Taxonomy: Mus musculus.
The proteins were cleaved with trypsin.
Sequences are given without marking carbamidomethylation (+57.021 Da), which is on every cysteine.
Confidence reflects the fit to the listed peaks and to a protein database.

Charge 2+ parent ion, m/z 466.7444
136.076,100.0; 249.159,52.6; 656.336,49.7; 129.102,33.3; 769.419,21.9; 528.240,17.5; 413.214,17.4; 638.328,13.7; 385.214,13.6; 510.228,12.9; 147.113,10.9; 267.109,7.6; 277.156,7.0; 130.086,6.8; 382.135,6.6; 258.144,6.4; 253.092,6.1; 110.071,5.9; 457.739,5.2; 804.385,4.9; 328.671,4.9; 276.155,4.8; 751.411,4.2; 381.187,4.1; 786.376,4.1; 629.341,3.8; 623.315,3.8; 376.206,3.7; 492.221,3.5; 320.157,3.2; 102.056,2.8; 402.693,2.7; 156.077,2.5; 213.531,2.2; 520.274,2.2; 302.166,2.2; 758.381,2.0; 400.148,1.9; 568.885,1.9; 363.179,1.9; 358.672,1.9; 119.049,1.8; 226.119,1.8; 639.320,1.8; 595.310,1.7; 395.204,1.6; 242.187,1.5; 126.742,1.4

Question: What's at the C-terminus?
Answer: K, lysine.

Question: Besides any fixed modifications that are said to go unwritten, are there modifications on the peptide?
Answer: No modifications to list.

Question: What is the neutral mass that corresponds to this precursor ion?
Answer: It is 931.474 Da, since (m/z − 1.00728) × 2 gives that value.

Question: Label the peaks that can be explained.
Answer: 147.11: y1, 276.16: y2, 413.21: y3, 528.24: y4, 656.34: y5, 328.67: y5++, 769.42: y6, 385.21: y6++, 277.16: b2, 520.27: b4, 786.38: b6, 129.10: y1-H2O, 130.09: y1-NH3, 258.14: y2-H2O, 395.20: y3-H2O, 510.23: y4-H2O, 638.33: y5-H2O, 320.16: y5-NH3++, 751.41: y6-H2O, 376.21: y6-H2O++, 639.32: b5-H2O, 249.16: a2, 758.38: a6, 457.74: parent-H2O++, 242.19: internal LK, 253.09: internal DH, 267.11: internal HE, 381.19: internal KDH, 382.14: internal DHE, 102.06: imm(E), 110.07: imm(H), 136.08: imm(Y)

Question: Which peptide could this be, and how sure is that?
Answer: YLKDHEK
Conf.: confident, 99%

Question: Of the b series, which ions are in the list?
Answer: b2, b4 and b6.

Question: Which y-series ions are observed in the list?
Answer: y1, y2, y3, y4, y5 and y6.